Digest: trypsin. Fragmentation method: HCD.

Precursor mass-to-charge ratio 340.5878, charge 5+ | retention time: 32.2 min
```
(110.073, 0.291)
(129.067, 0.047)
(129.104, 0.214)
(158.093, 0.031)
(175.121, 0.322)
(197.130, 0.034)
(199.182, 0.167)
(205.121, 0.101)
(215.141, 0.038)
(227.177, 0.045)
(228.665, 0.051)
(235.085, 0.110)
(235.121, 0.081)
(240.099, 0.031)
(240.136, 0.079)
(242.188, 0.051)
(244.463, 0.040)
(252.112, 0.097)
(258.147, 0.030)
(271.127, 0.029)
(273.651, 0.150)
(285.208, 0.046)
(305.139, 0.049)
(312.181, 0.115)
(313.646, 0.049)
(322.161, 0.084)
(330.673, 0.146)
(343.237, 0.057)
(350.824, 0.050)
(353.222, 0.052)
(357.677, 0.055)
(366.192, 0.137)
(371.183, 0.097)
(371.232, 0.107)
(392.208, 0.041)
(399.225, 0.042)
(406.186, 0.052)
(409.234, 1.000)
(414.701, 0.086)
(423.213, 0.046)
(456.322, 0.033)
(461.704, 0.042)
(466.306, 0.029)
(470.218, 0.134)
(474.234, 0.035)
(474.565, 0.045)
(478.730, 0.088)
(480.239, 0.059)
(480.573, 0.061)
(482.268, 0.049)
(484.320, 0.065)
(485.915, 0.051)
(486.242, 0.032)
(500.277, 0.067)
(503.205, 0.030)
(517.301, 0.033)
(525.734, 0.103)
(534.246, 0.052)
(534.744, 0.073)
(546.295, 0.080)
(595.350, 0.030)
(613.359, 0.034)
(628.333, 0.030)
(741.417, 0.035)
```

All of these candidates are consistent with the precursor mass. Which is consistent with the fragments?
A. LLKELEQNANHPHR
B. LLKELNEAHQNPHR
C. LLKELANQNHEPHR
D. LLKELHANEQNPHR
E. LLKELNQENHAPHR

Choice A (LLKELEQNANHPHR).

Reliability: 0.99
Assigned peaks:
175.121  y1
312.181  y2
409.234  y3
205.121  y3(2+)
546.295  y4
273.651  y4(2+)
330.673  y5(2+)
366.192  y6(2+)
244.463  y6(3+)
423.213  y7(2+)
227.177  b2
484.320  b4
158.093  y1-NH3
392.208  y3-NH3
322.161  y5-NH3(2+)
357.677  y6-NH3(2+)
414.701  y7-NH3(2+)
478.730  y8-NH3(2+)
466.306  b4-H2O
199.182  a2
456.322  a4
235.121  internal-HP
240.136  internal-KE-H2O
242.188  internal-LK
252.112  internal-NH
258.147  internal-KE
353.222  internal-LKE-H2O
371.232  internal-LKE
500.277  internal-KELE
110.073  imm H